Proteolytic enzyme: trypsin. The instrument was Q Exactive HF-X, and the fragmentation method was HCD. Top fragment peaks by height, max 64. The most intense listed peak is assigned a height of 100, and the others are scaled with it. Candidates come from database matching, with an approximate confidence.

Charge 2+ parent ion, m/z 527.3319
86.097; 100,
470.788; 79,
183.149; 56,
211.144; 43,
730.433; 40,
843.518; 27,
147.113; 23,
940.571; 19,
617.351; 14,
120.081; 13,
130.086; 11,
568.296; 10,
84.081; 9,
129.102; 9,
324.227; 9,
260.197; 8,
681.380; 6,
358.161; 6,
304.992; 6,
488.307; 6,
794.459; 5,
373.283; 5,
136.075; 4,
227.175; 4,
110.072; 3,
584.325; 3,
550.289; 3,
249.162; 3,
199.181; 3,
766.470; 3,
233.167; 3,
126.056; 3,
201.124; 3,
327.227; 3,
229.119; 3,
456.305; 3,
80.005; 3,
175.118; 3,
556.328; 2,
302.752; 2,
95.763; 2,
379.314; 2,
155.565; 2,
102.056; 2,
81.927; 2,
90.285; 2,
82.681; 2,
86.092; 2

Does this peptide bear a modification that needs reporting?
No, nothing to report.

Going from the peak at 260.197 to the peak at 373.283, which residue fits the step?
The observed gap, 113.086, agrees with the residue mass of leucine or isoleucine (L/I), 113.084.

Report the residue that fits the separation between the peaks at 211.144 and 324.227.
Here the gap is 113.083, a match for leucine or isoleucine (L/I) with its residue mass of 113.084.

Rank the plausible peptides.
IPLLEDLLK, 0.99

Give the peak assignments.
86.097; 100 imm(L/I),
470.788; 79 y8++,
183.149; 56 a2+,
211.144; 43 b2+,
730.433; 40 y6+,
843.518; 27 y7+,
147.113; 23 y1+,
940.571; 19 y8+,
617.351; 14 y5+,
120.081; 13 unassigned,
130.086; 11 y1-NH3+,
568.296; 10 int. PLLED,
84.081; 9 imm(K-NH3),
129.102; 9 y1-H2O+,
324.227; 9 b3+,
260.197; 8 y2+,
681.380; 6 b6+,
358.161; 6 int. LED,
304.992; 6 unassigned,
488.307; 6 y4+,
794.459; 5 b7+,
373.283; 5 y3+,
136.075; 4 unassigned,
227.175; 4 int. LL,
110.072; 3 unassigned,
584.325; 3 unassigned,
550.289; 3 unassigned,
249.162; 3 unassigned,
199.181; 3 int. LL-CO,
766.470; 3 a7+,
233.167; 3 unassigned,
126.056; 3 unassigned,
201.124; 3 int. DL-CO,
327.227; 3 unassigned,
229.119; 3 int. DL,
456.305; 3 unassigned,
80.005; 3 unassigned,
175.118; 3 unassigned,
556.328; 2 unassigned,
302.752; 2 unassigned,
95.763; 2 unassigned,
379.314; 2 unassigned,
155.565; 2 unassigned,
102.056; 2 imm(E),
81.927; 2 unassigned,
90.285; 2 unassigned,
82.681; 2 unassigned,
86.092; 2 unassigned

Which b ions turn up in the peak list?
b2, b3, b6 and b7.